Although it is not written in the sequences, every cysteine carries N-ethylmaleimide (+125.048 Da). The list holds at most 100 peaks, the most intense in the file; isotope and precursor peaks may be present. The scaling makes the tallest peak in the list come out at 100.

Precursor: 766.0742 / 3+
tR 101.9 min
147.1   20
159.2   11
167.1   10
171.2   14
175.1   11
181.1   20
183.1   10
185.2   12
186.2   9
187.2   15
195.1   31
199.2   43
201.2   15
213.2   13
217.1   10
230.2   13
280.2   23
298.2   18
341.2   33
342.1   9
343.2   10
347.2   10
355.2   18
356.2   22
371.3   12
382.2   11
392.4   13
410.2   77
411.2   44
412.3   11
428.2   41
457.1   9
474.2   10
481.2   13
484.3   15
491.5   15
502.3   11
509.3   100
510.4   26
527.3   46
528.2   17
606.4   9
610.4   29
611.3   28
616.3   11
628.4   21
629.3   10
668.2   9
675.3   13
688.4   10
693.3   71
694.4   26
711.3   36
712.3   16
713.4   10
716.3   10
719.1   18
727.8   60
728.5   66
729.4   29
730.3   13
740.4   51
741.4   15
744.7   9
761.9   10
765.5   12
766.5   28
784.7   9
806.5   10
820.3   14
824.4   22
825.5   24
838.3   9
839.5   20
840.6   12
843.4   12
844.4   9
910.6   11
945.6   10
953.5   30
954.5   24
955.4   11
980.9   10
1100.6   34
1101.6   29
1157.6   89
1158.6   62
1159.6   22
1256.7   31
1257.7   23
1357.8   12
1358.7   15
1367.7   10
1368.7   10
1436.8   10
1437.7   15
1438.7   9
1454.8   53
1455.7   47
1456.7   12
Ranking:
1) [Acetyl]-LGQSVTTIPTVGFNVETVTYK (85%)
Modified residues: acetylation on the N-terminus
Elemental formula: C104H166N24O34
Theoretical neutral mass: 2295.1998 Da
Share of listed intensity explained: 53%
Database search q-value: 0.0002
Protein match: ADP-ribosylation factor 6 (ARF6, P62330)
Position in protein: 35-55
Species: Homo sapiens
Neutral mass: 2295.201 Da
Order not fixed by the main ion series: L1-G2, T17-V18, T19-Y20
Explained peaks: 509.3 [b5-H2O+], 1157.6 [y10+], 410.2 [b4-H2O+], 1158.6 [y10+ isotope], 727.8 [y13++], 1454.8 [y13+], 740.4 [y6+], 1455.7 [y13+ isotope], 527.3 [b5+], 411.2 [y3+], 428.2 [b4+], 711.3 [b7-H2O+], 1100.6 [y9+], 341.2 [b3+], 1256.7 [y11+], 195.1 [b2-H2O+], 953.5 [y8+], 1101.6 [y9+ isotope], 610.4 [b6-H2O+], 825.5 [b8-NH3+], 954.5 [y8+ isotope], 1257.7 [y11+ isotope], 824.4 [b8-H2O+], 839.5 [y7+], 147.1 [y1+], 528.2 [b5+ isotope], 741.4 [y6+ isotope], 213.2 [b2+], 843.4 [b16++], 185.2 [a2+], 1357.8 [y12+], 840.6 [y7+ isotope], 412.3 [y3+ isotope], 784.7 [y14++]

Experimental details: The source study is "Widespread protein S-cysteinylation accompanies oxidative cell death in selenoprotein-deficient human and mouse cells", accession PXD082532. The study's record names Homo sapiens and Mus musculus. Recorded for this sample: extract: in-gel tryptic digest. Digestion: trypsin. Fragmentation: HCD; instrument: Orbitrap Fusion Lumos. Low-resolution MS/MS; allow 0.5 m/z on fragment masses.